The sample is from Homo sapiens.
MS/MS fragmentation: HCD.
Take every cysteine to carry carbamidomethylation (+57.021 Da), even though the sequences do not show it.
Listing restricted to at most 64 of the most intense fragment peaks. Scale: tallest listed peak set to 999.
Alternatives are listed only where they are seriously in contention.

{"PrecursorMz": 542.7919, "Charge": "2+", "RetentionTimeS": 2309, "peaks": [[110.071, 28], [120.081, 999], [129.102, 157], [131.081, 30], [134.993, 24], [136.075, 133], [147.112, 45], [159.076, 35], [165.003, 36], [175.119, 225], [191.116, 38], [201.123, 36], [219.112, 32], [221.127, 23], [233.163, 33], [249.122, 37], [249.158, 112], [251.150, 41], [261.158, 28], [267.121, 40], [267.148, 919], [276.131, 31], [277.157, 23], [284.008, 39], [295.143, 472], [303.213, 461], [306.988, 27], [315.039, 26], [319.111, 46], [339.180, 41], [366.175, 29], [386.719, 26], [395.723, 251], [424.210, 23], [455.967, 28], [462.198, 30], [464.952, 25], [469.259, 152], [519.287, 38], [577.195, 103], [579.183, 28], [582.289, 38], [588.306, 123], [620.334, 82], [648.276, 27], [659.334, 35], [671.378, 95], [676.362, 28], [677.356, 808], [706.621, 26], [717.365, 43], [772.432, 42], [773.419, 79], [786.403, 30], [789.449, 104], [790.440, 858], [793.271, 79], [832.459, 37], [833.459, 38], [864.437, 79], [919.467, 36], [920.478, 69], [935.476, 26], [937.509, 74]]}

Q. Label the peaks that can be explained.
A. 120.081 is F immonium; 131.081 is int. GT-CO; 159.076 is int. GT; 175.119 is y1; 233.163 is int. FL-CO; 261.158 is int. FL; 267.148 is a2; 295.143 is b2; 303.213 is y2; 339.180 is y6^2; 386.719 is y7-H2O^2; 395.723 is y7^2; 469.259 is y8^2; 519.287 is y4; 620.334 is y5; 677.356 is y6; 772.432 is y7-H2O; 773.419 is y7-NH3; 790.440 is y7; 920.478 is y8-NH3; 937.509 is y8

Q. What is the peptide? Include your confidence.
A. {"FFLGTTN(+0.98)KR": "99%"}

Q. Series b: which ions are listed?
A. b2.

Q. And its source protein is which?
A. Armadillo repeat-containing protein 1 (ARMC1, Q9NVT9), residues 133 to 141.

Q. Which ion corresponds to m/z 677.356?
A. Ion: y6. m/z: 677.356. Corresponds to the last 6 residues (GTTNKR), charge 1+.